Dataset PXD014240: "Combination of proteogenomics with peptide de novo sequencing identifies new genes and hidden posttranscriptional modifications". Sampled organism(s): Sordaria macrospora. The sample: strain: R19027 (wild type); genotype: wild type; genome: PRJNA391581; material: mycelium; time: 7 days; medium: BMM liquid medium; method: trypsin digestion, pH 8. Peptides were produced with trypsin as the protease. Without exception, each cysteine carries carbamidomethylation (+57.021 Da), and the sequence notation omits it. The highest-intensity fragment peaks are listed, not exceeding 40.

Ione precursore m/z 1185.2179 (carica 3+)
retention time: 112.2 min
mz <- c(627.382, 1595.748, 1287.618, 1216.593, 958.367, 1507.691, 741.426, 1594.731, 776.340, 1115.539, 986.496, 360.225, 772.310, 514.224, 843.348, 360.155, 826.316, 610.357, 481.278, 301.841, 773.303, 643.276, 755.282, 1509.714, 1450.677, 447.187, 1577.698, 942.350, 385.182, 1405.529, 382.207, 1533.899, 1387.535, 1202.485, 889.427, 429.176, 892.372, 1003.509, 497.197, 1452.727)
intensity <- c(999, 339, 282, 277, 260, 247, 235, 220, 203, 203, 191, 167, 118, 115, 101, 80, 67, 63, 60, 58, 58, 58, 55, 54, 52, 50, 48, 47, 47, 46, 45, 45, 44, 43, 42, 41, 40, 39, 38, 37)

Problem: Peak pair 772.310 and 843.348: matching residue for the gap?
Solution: Gap 71.038: alanine (A), residue mass 71.037.

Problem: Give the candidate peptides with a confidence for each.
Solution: ANAQEEEADPFDSLTDLISGYATENMNPGLNVK (0.99)

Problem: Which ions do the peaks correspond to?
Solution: 627.382 y6; 1595.748 y15 iso1; 1287.618 y12; 1216.593 y11; 958.367 b9; 741.426 y7; 1594.731 y15; 1115.539 y10; 986.496 y9; 360.225 y3; 772.310 b7; 514.224 b5; 843.348 b8; 360.155 internal DPF; 826.316 b8-NH3; 610.357 y6-NH3; 481.278 internal PGLNV; 643.276 b6; 755.282 b7-NH3; 1450.677 y13; 447.187 internal PFDS; 1577.698 y15-NH3; 385.182 b4; 382.207 internal NPGL; 1387.535 b13-NH3; 1202.485 b11; 497.197 b5-NH3

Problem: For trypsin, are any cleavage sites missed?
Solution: No.

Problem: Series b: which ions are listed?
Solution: b4, b5, b6, b7, b8, b9 and b11.